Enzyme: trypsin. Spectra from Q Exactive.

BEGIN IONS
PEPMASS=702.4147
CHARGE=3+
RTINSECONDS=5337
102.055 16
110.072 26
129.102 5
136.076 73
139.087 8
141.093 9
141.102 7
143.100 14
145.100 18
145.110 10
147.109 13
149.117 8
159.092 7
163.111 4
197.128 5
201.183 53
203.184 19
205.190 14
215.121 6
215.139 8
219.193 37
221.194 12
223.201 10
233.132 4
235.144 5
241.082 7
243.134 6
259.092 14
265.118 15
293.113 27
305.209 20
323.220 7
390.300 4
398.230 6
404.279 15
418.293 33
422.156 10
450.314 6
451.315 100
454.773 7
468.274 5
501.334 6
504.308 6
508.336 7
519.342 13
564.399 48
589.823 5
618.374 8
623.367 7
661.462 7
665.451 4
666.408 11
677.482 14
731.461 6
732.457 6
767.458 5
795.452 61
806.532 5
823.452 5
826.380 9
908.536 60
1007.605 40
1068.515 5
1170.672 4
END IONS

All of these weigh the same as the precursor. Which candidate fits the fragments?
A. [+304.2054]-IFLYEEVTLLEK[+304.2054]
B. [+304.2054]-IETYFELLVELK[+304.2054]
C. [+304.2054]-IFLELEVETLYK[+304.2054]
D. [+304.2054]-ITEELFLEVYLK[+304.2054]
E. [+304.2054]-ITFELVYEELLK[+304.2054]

Answer: E

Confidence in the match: almost certain
Annotated peaks: 102.06 is Imm-E, 136.08 is Imm-Y, 215.14 is int. EL-28, 241.08 is int. EE-18, 243.13 is int. EL, 259.09 is int. EE, 265.12 is int. YE-28, 293.11 is int. YE, 305.21 is intact tag, 390.30 is a1, 418.29 is b1, 422.16 is int. YEE, 451.32 is y1, 501.33 is b2-18, 519.34 is b2, 564.40 is y2, 666.41 is b3, 677.48 is y3, 767.46 is a4, 795.45 is b4, 806.53 is y4, 908.54 is b5, 1007.61 is b6, 1170.67 is b7